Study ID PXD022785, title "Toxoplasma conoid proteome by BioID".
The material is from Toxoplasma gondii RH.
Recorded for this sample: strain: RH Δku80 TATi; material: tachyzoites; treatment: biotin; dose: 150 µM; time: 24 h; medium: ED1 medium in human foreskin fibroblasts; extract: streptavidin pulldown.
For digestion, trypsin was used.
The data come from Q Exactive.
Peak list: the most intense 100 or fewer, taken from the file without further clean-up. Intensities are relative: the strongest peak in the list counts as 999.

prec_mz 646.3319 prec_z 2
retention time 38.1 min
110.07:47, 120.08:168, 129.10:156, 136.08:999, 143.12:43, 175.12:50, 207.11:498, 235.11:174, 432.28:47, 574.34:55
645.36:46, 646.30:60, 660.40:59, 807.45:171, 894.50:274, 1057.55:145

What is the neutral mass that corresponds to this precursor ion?
The neutral mass is 1290.649 Da, from (m/z − 1.00728) × 2.

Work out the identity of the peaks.
432.28 [y4+]; 660.40 [y6+]; 807.45 [y7+]; 894.50 [y8+]; 1057.55 [y9+]; 235.11 [b2+]; 129.10 [y1-H2O+]; 207.11 [a2+]; 120.08 [imm F]; 136.08 [imm Y]

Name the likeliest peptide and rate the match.
AYYSFLDLATK
P(correct): 99%
Could also be: -

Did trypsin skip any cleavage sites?
The peptide contains none.